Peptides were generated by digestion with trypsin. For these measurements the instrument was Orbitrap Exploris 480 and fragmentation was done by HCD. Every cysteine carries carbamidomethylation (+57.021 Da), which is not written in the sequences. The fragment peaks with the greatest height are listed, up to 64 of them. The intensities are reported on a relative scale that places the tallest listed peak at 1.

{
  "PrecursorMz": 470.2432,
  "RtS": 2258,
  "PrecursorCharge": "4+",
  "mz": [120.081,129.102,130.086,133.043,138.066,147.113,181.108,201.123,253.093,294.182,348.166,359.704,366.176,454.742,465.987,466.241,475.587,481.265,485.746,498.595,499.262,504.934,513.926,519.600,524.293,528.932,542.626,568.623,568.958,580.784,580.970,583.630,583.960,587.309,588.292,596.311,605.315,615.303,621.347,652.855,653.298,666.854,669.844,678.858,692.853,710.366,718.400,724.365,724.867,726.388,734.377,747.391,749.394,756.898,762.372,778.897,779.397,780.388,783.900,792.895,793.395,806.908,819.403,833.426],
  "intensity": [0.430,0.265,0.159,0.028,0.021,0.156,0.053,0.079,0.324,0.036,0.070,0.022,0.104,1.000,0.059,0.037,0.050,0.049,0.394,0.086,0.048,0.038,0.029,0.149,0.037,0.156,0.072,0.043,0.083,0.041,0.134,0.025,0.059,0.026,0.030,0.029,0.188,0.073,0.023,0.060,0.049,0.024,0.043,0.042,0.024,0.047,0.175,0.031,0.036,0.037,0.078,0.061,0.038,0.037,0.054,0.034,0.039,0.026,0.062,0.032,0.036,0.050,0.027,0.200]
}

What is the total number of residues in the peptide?
16 amino acid residues.

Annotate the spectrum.
- 147.113: y1
- 294.182: y2
- 454.742: y8²⁺
- 580.784: y10²⁺
- 756.898: y13²⁺
- 504.934: y13³⁺
- 542.626: y14³⁺
- 580.970: y15³⁺
- 253.093: b2
- 366.176: b3
- 718.400: b6
- 359.704: b6²⁺
- 485.746: b8²⁺
- 475.587: b13³⁺
- 792.895: b14²⁺
- 528.932: b14³⁺
- 129.102: y1-H2O
- 130.086: y1-NH3
- 348.166: b3-H2O
- 465.987: precursor-NH3⁴⁺
- 605.315: internal PVRHD
- 120.081: imm(F)
- 133.043: imm(C(cam))
- 466.241: precursor-NH3⁴⁺ M+1
- 793.395: b14²⁺ M+1

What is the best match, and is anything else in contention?
HDIPVRHDVRAAGCFK 0.99

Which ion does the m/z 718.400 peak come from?
The ion b6 gives the peak at m/z 718.400; it corresponds to the first 6 residues (HDIPVR), charge 1+.

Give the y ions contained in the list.
y1, y2, y8, y10, y13, y14 and y15.